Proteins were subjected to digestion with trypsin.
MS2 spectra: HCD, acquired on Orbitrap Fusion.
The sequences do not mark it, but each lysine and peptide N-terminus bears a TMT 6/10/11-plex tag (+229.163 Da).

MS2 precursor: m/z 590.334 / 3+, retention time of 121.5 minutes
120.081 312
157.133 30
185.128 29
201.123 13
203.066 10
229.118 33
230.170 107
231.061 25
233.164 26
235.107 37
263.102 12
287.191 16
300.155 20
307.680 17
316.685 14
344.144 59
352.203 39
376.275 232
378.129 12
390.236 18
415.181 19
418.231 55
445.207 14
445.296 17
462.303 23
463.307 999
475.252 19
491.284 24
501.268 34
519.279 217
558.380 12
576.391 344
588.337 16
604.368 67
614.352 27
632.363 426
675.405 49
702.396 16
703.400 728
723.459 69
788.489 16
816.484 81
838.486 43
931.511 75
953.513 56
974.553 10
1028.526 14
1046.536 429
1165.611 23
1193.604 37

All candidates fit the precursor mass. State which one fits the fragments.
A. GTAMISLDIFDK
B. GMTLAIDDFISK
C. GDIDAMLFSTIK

Select B (GMTLAIDDFISK). b and y ions matched to peaks: 3 for A, 15 for B and 2 for C.

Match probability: 0.99
Annotation:
463.307 → y2
703.400 → b5
1046.536 → b8
632.363 → b4
576.391 → y3
120.081 → immonium F
376.275 → y1
519.279 → b3
230.170 → intact tag
816.484 → b6
931.511 → b7
723.459 → y4
604.368 → a4
344.144 → int(IDD)
953.513 → y6
418.231 → b2
675.405 → a5
838.486 → y5
1193.604 → b9
235.107 → int(DF-CO)
501.268 → b3-H2O
229.118 → int(ID)
157.133 → int(LA-CO)
185.128 → int(LA)
614.352 → b4-H2O
231.061 → int(DD)
491.284 → a3
1165.611 → a9
300.155 → int(AID)
415.181 → int(AIDD)
390.236 → a2
445.296 → y2-H2O
287.191 → b1
788.489 → a6
1028.526 → b8-H2O
201.123 → int(IS)
263.102 → int(DF)
378.129 → int(DDF)
558.380 → y3-H2O
203.066 → int(DD-CO)